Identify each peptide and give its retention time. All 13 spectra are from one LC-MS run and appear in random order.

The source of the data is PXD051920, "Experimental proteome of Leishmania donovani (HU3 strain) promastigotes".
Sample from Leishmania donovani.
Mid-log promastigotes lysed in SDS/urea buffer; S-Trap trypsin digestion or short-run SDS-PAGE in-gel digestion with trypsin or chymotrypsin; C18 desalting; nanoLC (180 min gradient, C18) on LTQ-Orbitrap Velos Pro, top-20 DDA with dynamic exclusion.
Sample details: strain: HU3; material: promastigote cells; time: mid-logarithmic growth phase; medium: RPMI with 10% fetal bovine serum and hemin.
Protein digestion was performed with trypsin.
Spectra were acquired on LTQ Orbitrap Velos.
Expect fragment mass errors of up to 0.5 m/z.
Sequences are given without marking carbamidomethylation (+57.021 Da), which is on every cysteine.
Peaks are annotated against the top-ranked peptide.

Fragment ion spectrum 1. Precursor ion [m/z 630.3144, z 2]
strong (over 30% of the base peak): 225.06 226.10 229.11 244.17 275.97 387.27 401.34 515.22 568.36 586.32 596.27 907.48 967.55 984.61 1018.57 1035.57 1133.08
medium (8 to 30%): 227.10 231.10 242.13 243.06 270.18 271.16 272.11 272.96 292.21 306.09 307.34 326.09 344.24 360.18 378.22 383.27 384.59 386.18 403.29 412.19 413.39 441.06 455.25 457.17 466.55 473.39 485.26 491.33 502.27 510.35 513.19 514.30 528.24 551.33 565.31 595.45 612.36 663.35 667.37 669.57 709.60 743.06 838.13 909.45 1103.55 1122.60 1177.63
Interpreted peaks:
225.06 b2
275.97 y2
595.45 b6
907.48 y8
984.61 b9
1035.57 y9
1122.60 y10
Plausible peptides:
1. HSQGGQFIETR, 0.99
tR = 38.1 min

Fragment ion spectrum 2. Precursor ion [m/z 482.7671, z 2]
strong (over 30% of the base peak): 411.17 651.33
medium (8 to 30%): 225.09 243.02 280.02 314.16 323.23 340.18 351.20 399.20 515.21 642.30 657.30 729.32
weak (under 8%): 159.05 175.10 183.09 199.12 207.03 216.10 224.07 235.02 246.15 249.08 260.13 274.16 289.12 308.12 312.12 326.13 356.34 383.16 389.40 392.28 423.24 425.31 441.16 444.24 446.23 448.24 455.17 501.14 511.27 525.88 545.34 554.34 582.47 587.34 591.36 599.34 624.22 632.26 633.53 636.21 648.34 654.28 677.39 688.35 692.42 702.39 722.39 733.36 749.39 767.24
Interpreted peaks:
175.10 y1
225.09 b2-H2O
243.02 b2
312.12 y2
314.16 b3
411.17 b4
441.16 y3
554.34 y4
651.33 y5
722.39 y6
Plausible peptides:
1. [Acetyl]-SLAPIEHR, 0.99
tR = 70.4 min

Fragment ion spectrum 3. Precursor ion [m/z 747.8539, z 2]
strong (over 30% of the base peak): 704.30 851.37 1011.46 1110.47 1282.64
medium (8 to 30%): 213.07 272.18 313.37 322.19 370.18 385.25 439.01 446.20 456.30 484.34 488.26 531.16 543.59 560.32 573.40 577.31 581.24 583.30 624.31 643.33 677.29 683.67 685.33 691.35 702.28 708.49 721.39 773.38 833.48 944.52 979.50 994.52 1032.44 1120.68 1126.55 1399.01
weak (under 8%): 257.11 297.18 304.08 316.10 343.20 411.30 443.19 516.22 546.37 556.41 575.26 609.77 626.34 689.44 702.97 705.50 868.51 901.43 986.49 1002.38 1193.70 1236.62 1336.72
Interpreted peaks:
213.07 b2
304.08 y2
385.25 b4
446.20 y4
456.30 a5
484.34 b5
575.26 y5
626.34 b6-H2O
691.35 y12++
704.30 y6
773.38 b7-H2O
833.48 y7-H2O
851.37 y7
1011.46 y8
1110.47 y9
1282.64 y11
Plausible peptides:
1. LVGDVCFEEAAER, 0.99
tR = 110.4 min

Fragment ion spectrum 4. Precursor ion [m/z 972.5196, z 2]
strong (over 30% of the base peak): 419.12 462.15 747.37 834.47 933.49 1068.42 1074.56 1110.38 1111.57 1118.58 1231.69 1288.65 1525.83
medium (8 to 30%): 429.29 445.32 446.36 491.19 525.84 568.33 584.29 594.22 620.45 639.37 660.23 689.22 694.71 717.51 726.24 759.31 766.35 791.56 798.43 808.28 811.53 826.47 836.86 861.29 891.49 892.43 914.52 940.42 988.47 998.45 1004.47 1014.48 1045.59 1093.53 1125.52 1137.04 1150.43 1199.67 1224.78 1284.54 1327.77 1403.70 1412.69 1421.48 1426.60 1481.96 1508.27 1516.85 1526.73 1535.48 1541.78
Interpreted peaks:
419.12 y3
660.23 y5
747.37 y6
798.43 a9
826.47 b9
834.47 y7
933.49 y8
940.42 b10
1004.47 y9
1093.53 b12-NH3
1118.58 y10
1231.69 y11
1284.54 b14
1288.65 y12
1403.70 y13
1412.69 b15
1516.85 y14
1525.83 b16
1526.73 b16 M+1
Plausible peptides:
1. GGEALLDGINAVSSQLPFR, 0.99
tR = 174.9 min

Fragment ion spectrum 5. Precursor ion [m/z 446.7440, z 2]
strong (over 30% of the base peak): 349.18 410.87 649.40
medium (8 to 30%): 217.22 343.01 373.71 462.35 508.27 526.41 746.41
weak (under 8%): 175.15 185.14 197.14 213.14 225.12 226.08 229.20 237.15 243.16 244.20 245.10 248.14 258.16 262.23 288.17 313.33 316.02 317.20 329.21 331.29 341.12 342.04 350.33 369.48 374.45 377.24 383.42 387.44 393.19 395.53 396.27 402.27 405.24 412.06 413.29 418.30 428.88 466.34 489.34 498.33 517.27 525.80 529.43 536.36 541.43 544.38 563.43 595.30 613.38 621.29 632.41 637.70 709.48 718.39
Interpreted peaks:
175.15 y1
225.12 b2-H2O
243.16 b2
244.20 y2-H2O
262.23 y2
331.29 y3-H2O
349.18 y3
350.33 y3 M+1
413.29 b4-H2O
462.35 y4
526.41 b5-H2O
613.38 b6-H2O
632.41 y6-H2O
718.39 b7
746.41 y7-NH3
Plausible peptides:
1. ELSTISSR, 0.99
tR = 34.5 min

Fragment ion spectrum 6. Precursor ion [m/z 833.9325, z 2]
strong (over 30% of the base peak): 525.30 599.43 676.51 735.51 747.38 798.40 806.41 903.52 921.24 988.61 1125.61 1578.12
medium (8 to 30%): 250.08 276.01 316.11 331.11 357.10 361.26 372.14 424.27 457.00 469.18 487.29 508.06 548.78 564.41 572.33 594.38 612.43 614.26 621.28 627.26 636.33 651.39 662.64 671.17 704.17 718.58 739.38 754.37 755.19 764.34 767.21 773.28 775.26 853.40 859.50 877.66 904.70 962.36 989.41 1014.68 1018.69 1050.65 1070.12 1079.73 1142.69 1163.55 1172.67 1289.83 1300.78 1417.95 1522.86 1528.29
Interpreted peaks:
487.29 b4-NH3
525.30 y4
599.43 b5-H2O
764.34 b6
859.50 b7-H2O
877.66 b7
903.52 y7
904.70 y7 M+1
988.61 b8-NH3
1050.65 y8
1125.61 b9-NH3
1142.69 b9
1300.78 y10
Plausible peptides:
1. QHTHLFLQHYQSK, 0.99
tR = 44.7 min

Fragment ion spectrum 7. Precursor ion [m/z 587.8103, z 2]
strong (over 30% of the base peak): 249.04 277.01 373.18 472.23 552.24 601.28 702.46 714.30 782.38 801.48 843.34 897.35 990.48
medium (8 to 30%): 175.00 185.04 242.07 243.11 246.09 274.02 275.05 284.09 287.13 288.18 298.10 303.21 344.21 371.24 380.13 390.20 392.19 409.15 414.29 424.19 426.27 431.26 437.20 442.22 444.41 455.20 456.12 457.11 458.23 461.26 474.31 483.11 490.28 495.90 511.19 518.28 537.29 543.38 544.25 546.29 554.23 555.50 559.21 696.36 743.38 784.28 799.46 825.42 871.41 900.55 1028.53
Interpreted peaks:
185.04 b2
284.09 y2
371.24 y3
455.20 y4-NH3
461.26 b4
472.23 y4
495.90 y8++
546.29 a5
552.24 y9++
601.28 y5
696.36 y6-H2O
714.30 y6
825.42 y7-H2O
843.34 y7
990.48 y8
1028.53 b9
Plausible peptides:
1. ALFELETSHK, 0.99
tR = 88.6 min

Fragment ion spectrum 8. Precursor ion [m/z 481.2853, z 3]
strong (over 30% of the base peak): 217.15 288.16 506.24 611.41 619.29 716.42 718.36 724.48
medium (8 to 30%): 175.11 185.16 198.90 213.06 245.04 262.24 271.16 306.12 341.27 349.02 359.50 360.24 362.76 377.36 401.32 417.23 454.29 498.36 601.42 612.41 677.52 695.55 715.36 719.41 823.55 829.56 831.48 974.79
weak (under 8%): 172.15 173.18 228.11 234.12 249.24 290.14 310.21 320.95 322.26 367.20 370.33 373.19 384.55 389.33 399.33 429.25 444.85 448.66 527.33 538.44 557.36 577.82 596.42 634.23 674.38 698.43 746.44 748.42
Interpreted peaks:
262.24 y2
306.12 b5++
310.21 y5++
362.76 b6++
370.33 b3
498.36 b4
506.24 y4
611.41 b5
612.41 b5 M+1
619.29 y5
718.36 y6
719.41 y6 M+1
724.48 b6
823.55 b7
831.48 y7
Plausible peptides:
1. KLQQLIVIEDDK, 0.99
tR = 101.5 min

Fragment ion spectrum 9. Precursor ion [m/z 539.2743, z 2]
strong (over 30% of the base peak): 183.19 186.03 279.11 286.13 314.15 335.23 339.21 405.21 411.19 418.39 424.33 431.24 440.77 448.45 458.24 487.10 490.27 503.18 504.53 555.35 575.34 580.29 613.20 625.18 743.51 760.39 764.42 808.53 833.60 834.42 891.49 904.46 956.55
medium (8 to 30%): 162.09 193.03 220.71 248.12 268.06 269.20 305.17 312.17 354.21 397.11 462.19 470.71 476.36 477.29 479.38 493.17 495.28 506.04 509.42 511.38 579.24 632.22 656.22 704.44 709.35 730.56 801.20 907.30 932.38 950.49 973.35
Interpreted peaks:
186.03 b2
248.12 y2
286.13 a3
314.15 b3
335.23 y3
411.19 b4-NH3
448.45 y4
579.24 y5
743.51 b7
764.42 y7
Plausible peptides:
1. NAQNAMISTK, 0.99
tR = 33.7 min

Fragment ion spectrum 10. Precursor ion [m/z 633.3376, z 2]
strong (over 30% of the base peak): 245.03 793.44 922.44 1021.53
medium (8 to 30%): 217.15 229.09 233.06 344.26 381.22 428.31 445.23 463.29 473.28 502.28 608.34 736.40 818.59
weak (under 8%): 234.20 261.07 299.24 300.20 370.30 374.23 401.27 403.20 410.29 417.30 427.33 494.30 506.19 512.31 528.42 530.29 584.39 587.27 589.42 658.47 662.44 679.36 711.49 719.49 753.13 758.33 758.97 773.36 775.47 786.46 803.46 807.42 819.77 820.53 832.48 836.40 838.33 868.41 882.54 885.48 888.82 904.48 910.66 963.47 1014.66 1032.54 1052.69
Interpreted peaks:
217.15 a2 or y2-NH3
245.03 b2
344.26 b3
381.22 y3
445.23 a4
473.28 b4
494.30 y4
502.28 a5
512.31 b5-H2O
530.29 b5
587.27 b6
608.34 y5
658.47 b7
662.44 y6-NH3
679.36 y6
736.40 y7
775.47 y8-H2O
793.44 y8
868.41 b9-NH3
885.48 b9
904.48 y9-H2O
922.44 y9
1021.53 y10
1032.54 b10
Plausible peptides:
1. MLVEGGANLFSK, 0.99
tR = 124.6 min

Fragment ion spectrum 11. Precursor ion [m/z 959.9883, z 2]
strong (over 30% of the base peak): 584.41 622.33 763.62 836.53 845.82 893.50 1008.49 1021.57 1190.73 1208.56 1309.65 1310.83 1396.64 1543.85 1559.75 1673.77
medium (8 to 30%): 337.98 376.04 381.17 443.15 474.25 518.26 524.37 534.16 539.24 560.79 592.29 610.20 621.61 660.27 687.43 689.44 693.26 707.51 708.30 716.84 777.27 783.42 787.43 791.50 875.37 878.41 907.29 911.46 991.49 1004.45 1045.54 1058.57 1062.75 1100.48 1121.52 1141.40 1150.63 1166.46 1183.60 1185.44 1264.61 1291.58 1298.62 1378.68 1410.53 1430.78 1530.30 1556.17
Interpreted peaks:
376.04 b3
592.29 b5-H2O
610.20 b5
622.33 y5
693.26 b6-H2O
836.53 y7
911.46 b8
991.49 y9-NH3
1008.49 y9
1121.52 y10
1166.46 b11-H2O
1208.56 y11
1309.65 y12
1310.83 y12 M+1
1378.68 b13-H2O
1396.64 b13
1543.85 y14
1559.75 b14
1673.77 b15
Plausible peptides:
1. YPDPHTSIGDTIVYNVK, 0.99
tR = 121.4 min

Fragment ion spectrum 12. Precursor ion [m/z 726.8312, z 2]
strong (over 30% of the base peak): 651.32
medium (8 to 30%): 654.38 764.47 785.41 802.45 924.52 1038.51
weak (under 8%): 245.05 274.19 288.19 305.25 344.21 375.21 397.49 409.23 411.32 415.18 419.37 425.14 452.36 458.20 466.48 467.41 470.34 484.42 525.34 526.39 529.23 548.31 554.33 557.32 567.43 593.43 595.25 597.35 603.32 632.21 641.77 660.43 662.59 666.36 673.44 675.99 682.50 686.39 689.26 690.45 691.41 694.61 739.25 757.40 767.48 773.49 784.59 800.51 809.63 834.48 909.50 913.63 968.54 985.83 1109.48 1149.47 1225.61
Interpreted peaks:
245.05 b2
344.21 b3
415.18 b4
425.14 y3
529.23 b5
554.33 y4
651.32 y5
689.26 b6
764.47 y6
785.41 b7-NH3
802.45 b7
924.52 y7
1038.51 y8
1109.48 y9
Plausible peptides:
1. DEVANCIPESYR, 0.99
tR = 90.0 min

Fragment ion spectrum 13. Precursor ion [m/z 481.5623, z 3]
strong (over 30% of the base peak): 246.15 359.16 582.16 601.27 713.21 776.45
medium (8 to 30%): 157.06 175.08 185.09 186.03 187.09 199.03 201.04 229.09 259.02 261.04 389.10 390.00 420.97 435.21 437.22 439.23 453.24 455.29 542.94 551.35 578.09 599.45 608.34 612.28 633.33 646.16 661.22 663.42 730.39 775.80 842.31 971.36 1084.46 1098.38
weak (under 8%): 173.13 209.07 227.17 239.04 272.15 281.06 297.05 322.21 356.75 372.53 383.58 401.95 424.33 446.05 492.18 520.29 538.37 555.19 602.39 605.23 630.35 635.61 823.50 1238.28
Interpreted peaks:
157.06 y1-H2O
175.08 y1
227.17 b4++
229.09 y2-NH3
246.15 y2
356.75 y6-H2O++
359.16 y3
435.21 b4-H2O
453.24 b4
455.29 y4-NH3
542.94 b9++
551.35 y9-H2O++
582.16 b5
599.45 b10++
601.27 y5
602.39 y5 M+1
713.21 b6
730.39 y6
842.31 b7
971.36 b8
1084.46 b9
Plausible peptides:
1. HDAEEMEELLAR, 0.99
tR = 113.3 min